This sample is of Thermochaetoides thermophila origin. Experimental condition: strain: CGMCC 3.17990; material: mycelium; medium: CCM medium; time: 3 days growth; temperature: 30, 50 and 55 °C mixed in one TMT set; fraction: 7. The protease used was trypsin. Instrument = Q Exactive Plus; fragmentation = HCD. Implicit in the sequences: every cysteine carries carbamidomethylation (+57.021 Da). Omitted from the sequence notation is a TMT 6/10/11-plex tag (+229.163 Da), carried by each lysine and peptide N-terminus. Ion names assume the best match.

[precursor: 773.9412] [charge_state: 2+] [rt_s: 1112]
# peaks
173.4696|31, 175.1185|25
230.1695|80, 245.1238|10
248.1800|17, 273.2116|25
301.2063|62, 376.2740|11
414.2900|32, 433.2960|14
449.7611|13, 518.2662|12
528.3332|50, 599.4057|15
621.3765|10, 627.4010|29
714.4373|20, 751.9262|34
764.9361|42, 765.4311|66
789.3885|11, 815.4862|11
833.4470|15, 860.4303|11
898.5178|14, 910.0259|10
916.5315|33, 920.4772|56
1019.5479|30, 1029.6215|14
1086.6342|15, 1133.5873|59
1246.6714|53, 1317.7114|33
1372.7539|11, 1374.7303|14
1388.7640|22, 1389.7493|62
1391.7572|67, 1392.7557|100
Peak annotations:
- 175.1185: y1 +R
- 518.2662: y5
- 833.4470: y8 +TTI
- 920.4772: y9 +S
- 1019.5479: y10 +V
- 1133.5873: y11 +N
- 1246.6714: y12 +L
- 301.2063: b1 +A
- 414.2900: b2 +L
- 528.3332: b3 +N
- 627.4010: b4 +V
- 714.4373: b5 +S
- 815.4862: b6 +T
- 916.5315: b7 +T
- 1086.6342: b9 +IG
- 1372.7539: b12 +QAS
- 245.1238: y2-NH3
- 898.5178: b7-H2O
- 273.2116: a1
- 599.4057: a4
- 764.9361: precursor-H2O 2+
- 765.4311: precursor-NH3 2+
- 230.1695: cleaved tag
Hits:
* ALNVSTTIGQASR [99%]
Chemical formula: C62[13C]4H116N19[15N]O22
Theoretical neutral mass: 1545.8678 Da
Precursor mass error: +0.1 ppm
Intensity explained: 62%
Backbone bonds with an ion: 10 of 12
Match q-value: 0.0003
Organism: Chaetomium thermophilum
Precursor neutral mass: 1545.868 Da